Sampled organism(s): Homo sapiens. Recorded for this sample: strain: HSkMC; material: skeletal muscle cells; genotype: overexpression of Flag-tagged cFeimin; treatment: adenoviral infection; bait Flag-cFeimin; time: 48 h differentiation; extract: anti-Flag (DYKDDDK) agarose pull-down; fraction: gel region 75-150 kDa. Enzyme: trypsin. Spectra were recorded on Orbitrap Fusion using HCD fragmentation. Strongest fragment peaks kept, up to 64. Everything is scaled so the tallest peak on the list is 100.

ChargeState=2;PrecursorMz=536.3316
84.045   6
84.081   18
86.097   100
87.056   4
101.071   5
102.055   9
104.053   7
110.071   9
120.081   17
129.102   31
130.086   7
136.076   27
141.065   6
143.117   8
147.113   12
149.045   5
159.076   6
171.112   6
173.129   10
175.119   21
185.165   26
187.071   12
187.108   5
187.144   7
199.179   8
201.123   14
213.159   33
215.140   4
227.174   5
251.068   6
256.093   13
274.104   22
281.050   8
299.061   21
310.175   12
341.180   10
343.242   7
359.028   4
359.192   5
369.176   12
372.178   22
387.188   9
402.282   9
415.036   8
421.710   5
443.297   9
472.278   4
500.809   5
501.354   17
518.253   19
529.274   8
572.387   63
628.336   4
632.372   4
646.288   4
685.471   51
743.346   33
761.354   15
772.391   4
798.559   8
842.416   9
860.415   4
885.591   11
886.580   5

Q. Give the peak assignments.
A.
* 175.119 = y1
* 402.282 = y3
* 501.354 = y4
* 572.387 = y5
* 685.471 = y6
* 343.242 = y6^2
* 798.559 = y7
* 885.591 = y8
* 443.297 = y8^2
* 500.809 = y9^2
* 187.071 = b2
* 274.104 = b3
* 387.188 = b4
* 256.093 = b3-18
* 369.176 = b4-18
* 159.076 = a2
* 359.192 = a4
* 143.117 = internal-AV-28
* 171.112 = internal-AV
* 173.129 = internal-SL-28
* 199.179 = internal-LL-28
* 201.123 = internal-SL
* 227.174 = internal-LL
* 84.081 = imm. K-17
* 86.097 = imm. L/I

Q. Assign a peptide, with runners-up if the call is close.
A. ADSLLAVVKR
Posterior probability: 0.99

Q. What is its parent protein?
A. Scaffold attachment factor B1 (SAFB, Q15424), residues 286 to 295; it is shared, with other genes numbering 1.

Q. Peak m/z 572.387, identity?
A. Peak at m/z 572.387, assigned y5: the last 5 residues (AVVKR), charge 1+.